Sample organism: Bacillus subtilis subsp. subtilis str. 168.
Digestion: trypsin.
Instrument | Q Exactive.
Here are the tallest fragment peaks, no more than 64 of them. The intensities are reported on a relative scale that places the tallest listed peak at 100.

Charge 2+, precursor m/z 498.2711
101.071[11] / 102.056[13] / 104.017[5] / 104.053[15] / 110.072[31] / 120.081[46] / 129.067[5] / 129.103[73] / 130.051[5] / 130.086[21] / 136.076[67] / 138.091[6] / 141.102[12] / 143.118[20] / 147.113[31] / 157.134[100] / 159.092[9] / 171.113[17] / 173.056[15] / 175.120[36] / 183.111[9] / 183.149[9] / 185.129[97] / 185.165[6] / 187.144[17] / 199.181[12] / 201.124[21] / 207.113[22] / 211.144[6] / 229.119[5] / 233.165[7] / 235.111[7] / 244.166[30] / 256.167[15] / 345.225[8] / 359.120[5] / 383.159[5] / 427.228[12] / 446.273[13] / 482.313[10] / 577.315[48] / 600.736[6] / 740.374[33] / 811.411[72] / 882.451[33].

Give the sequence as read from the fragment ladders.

Since the precursor at m/z 498.2711 has charge 2+, its neutral mass is 994.528 Da.

Take water plus a proton (19.018) as the start and read the y series from the C-terminus:
y1 175.120: +156.102 = R
y3 345.225: +170.105 = possibly A + V, or G + L/I (order not shown)
y4 446.273: +101.048 = T
y5 577.315: +131.042 = M
y6 740.374: +163.059 = Y
y7 811.411: +71.037 = A
y8 882.451: +71.040 = A
How far from the last y ion to MH+? 113.08 = L/I

b series, N-terminal end first, starting from the mass of a proton (1.007):
b2 185.129: +184.122 = possibly A + L/I (order not shown)
b3 256.167: +71.038 = A

That gives LAAYMT<gap 170.105>R; these steps do not settle the rest. L is written for L/I.

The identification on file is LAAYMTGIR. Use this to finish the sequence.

The gap of 170.105 is GI, calculated 170.106.
Calculated mass 994.527 Da; observed 994.528 Da.

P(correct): 0.99
Annotated peaks: immonium M at 104.05, immonium Y at 136.08, internal GI-CO at 143.12, a(2) at 157.13, internal GI at 171.11, y(1) at 175.12, b(2) at 185.13, b(3) at 256.17, y(3) at 345.23, y(4) at 446.27, y(5) at 577.32, y(6) at 740.37, y(7) at 811.41, y(8) at 882.45